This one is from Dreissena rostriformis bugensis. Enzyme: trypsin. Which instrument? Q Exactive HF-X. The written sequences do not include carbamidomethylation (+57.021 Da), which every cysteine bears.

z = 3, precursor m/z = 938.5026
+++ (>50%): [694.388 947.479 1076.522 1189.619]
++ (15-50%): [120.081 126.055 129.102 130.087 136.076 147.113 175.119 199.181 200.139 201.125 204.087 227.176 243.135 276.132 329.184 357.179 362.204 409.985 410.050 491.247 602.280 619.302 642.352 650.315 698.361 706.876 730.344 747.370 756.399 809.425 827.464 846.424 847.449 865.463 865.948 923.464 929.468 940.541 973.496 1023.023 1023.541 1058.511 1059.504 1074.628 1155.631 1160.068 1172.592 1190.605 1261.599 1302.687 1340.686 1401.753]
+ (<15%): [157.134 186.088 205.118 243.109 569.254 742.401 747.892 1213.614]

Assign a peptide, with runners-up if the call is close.
AKGTLNELLTNQEVLIETVQQENTK [secure]

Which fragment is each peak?
147.113  y1
362.204  y3
491.247  y4
619.302  y5
747.370  y6
846.424  y7
947.479  y8
1076.522  y9
1189.619  y10
1302.687  y11
1401.753  y12
200.139  b2
827.464  b8
940.541  b9
1155.631  b11
642.352  b12++
706.876  b13++
756.399  b14++
129.102  y1-H2O
130.087  y1-NH3
602.280  y5-NH3
730.344  y6-NH3
929.468  y8-H2O
1058.511  y9-H2O
1059.504  y9-NH3
1172.592  y10-NH3
698.361  b13-NH3++
747.892  b14-NH3++
199.181  int LL-CO
201.125  int TV
227.176  int LL
243.109  int NQ
243.135  int EL
329.184  int TLN
357.179  int LNE

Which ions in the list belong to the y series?
y1, y3, y4, y5, y6, y7, y8, y9, y10, y11 and y12.

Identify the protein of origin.
Biogenesis of lysosome-related organelles complex 1 subunit 6 (DPMN_032860, A0A9D4M2Q1, Dreissena polymorpha), residues 94 to 118.